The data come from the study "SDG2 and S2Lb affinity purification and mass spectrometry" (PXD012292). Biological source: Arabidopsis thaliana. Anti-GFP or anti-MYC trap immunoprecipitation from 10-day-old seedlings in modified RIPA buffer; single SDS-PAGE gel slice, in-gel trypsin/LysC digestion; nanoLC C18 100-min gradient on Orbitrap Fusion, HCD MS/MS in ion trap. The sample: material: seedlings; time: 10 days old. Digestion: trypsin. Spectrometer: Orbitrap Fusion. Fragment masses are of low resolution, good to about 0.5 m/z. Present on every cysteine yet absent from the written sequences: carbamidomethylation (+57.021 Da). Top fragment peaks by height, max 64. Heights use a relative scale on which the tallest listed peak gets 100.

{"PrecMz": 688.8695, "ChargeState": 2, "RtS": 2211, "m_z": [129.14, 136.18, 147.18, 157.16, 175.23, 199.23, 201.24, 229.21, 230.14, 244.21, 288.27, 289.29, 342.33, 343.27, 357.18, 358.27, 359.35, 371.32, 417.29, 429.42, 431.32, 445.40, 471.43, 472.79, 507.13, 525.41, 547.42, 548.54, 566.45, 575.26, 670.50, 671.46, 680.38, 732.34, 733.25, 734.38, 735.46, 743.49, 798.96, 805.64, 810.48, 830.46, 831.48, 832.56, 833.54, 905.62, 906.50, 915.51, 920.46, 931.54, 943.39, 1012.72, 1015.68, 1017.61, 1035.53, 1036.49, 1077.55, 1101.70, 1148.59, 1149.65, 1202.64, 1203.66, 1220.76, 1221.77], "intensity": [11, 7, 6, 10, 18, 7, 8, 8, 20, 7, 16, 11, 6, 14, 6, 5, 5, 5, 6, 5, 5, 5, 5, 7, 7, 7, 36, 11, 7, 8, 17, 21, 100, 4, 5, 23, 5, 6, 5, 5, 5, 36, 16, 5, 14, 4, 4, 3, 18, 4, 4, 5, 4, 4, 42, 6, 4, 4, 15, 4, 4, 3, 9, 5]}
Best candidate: RNVTMLDIASTR, high
Error: +0.2 ppm; Share of listed intensity explained: 26%; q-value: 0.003; Observed mass: 1375.724 Da; Order not shown by the fragments: N2-T4, M5-D7, A9-S10
Annotation: 129.14 is a1, 157.16 is y1-H2O, 175.23 is y1, 342.33 is a3, 417.29 is y4-NH3, 471.43 is b4, 547.42 is y5, 548.54 is y5 isotope, 830.46 is b7, 831.48 is b7 isotope, 943.39 is b8, 1101.70 is b10, 1220.76 is y11, 1221.77 is y11 isotope